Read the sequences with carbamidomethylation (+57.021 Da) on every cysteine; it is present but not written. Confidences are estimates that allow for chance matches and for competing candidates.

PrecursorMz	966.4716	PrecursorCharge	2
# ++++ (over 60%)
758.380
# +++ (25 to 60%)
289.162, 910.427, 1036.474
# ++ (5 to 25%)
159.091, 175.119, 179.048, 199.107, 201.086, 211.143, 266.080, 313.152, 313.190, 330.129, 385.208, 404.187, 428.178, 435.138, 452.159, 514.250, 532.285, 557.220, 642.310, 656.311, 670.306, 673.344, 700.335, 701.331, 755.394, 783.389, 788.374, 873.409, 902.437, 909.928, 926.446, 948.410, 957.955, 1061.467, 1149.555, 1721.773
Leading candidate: IPTNDELLYDPEKDNR
Confidence in the match: very strong
PTMs: none | Calculated monoisotopic mass: 1930.9272 Da | Intensity explained: 63% | Bonds covered: 11 of 15 | Precursor neutral mass: 1930.929 Da
Annotation: y_1+ 175.119 | y_2+ 289.162 | y_3+ 404.187 | y_4+ 532.285 | y_6+ 758.380 | y_7+ 873.409 | y_8+ 1036.474 | y_9+ 1149.555 | y_15++ 909.928 | b_2+ 211.143 | b_6+ 670.306 | b_7+ 783.389 | a_6+ 642.310 | a_7+ 755.394 | precursor-NH3++ 957.955 | int PT 199.107 | int PTN 313.152 | int PTND 428.178 | int PTNDE 557.220 | y_15++ 13C 910.427

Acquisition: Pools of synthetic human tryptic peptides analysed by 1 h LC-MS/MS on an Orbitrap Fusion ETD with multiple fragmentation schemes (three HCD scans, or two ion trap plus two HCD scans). The sample: run type: standard. Fragmentation mode: HCD. Material: synthetic peptides.